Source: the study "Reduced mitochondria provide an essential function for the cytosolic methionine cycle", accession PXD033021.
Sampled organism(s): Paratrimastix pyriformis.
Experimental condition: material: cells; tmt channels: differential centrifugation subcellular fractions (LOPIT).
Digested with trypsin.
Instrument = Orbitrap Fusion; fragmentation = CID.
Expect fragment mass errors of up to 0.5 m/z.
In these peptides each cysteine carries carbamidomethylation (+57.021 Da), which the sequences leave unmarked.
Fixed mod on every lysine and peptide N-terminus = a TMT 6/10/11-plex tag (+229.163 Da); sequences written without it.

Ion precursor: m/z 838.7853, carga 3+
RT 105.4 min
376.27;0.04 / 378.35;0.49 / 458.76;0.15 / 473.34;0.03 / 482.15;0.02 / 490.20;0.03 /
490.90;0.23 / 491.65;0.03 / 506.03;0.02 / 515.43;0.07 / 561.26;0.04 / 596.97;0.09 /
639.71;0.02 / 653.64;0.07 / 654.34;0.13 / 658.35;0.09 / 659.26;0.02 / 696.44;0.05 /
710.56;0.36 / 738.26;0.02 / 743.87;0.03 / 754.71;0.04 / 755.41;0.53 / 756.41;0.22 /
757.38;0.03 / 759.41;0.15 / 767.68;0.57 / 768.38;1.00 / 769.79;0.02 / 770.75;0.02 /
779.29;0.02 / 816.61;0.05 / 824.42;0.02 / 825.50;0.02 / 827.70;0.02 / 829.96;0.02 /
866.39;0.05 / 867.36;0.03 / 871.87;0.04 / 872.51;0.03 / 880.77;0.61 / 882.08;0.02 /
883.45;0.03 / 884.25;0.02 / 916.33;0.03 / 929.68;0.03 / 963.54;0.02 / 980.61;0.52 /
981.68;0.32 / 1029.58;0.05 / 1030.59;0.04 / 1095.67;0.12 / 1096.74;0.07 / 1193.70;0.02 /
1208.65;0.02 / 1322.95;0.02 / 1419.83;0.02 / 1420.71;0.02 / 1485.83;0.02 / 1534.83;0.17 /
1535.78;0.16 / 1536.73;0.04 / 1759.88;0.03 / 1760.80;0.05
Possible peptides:
1. LDYASHIYNLDPQPPANK [0.99]
Matched intensity: 77%
Bond coverage: 12 of 17
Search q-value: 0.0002
Protein match: RNA polymerase (PAPYR_3626, A0ABQ8UP68)
Location: 121-138
Identified fragments:
y1 376.27
y5(2+) 378.35
b6(2+) 458.76
y2-NH3 473.34
y2 490.20
y7(2+) 490.90
b7(2+) 515.43
y3 561.26
b8(2+) 596.97
y4 658.35
y4 13C 659.26
b10(2+) 710.56
y5 755.41
y5 13C 756.41
b11(2+) 768.38
b12(2+) 816.61
b13(2+) 880.77
y6 883.45
y6 13C 884.25
y7-NH3 963.54
y7 980.61
y7 13C 981.68
b7 1029.58
b7 13C 1030.59
y8 1095.67
y8 13C 1096.74
y9 1208.65
b10 1419.83
b10 13C 1420.71
y11 1485.83
b11 1534.83
b11 13C 1535.78
b13 1759.88